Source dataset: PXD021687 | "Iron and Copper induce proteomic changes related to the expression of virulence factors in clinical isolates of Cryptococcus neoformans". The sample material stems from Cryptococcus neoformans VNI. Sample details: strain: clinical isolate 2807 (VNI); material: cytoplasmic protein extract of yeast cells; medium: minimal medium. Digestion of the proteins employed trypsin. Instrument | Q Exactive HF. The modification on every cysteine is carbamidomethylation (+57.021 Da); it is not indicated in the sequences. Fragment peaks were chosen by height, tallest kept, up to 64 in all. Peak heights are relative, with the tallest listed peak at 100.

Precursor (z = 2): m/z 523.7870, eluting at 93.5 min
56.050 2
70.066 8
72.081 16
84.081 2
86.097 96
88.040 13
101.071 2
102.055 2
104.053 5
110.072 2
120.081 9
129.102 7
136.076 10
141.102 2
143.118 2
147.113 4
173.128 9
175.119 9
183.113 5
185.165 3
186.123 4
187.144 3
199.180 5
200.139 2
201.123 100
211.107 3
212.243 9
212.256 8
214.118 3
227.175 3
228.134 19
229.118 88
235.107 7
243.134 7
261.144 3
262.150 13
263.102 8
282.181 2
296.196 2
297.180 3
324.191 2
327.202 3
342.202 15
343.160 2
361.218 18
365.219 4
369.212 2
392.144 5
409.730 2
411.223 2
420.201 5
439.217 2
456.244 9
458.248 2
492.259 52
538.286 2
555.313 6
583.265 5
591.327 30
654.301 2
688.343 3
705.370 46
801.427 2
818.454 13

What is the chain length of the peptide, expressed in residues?
Residue count: 9.

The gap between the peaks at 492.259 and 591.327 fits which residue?
The observed gap, 99.068, agrees with the residue mass of valine (V), 99.068.

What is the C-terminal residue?
Arginine, symbol R.

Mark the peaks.
175.119  y1
262.150  y2
361.218  y3
492.259  y4
591.327  y5
705.370  y6
818.454  y7
409.730  y7^2
229.118  b2
342.202  b3
456.244  b4
555.313  b5
688.343  y6-17
801.427  y7-17
211.107  b2-18
324.191  b3-18
439.217  b4-17
538.286  b5-17
88.040  a1
201.123  a2
186.123  int(NV-28)
199.180  int(LL-28)
200.139  int(LN-28)
214.118  int(NV)
227.175  int(LL)
228.134  int(LN)
327.202  int(LNV)
72.081  immonium V
86.097  immonium L/I
104.053  immonium M

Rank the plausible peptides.
DLLNVMVSR
Confidence: 0.99
Other possibilities: none close

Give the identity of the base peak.
The peak at m/z 201.123 comes from a2, that is, the first 2 residues (DL), charge 1+, minus CO.

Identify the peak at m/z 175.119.
For m/z 175.119, the assignment is y1: the last residue (R), charge 1+.